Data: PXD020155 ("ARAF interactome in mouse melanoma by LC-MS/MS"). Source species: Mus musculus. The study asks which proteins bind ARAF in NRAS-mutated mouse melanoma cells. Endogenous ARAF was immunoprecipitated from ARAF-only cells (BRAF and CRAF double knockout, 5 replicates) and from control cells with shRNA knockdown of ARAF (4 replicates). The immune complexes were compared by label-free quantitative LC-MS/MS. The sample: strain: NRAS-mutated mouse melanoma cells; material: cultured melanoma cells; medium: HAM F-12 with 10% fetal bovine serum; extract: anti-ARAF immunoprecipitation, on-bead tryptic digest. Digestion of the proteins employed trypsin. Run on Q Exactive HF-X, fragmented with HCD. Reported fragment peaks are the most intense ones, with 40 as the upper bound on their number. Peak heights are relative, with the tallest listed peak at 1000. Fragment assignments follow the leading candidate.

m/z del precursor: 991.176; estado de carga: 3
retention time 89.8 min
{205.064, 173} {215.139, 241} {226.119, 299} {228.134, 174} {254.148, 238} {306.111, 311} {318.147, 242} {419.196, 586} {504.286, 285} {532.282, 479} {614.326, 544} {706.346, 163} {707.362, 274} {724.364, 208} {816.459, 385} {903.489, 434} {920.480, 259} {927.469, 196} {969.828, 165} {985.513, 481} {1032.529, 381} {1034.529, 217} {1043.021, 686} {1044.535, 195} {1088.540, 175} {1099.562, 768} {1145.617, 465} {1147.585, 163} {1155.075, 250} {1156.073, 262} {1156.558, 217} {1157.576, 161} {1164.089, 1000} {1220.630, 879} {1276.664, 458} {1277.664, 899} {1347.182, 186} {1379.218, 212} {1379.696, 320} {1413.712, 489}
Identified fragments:
y20^2+: 1164.089
y21^2+: 1220.630
y19^2+: 1099.562
y18^2+: 1043.021
b4: 419.196
y12: 1413.712
y17^2+: 985.513
b5: 532.282
y10: 1145.617
y11: 1276.664
y8: 903.489
y7: 816.459
y9: 1032.529
internal-TGM(ox): 306.111
a5: 504.286
y12^2+: 707.362
y20-H2O^2+: 1155.075
internal-GM(ox)L: 318.147
b2: 215.139
b3-H2O: 254.148
y24^2+: 1379.218
internal-GM(ox): 205.064
Plausible peptides:
* ITGM(ox)LLEIDNSELLHMLESPESLRSK [99%]
Chemical formula: C127H215N33O44S2 | Theoretical neutral mass: 2970.5042 Da | Residues whose order the peaks leave open: I1-T2, G3-M4, N10-L14, P20-K26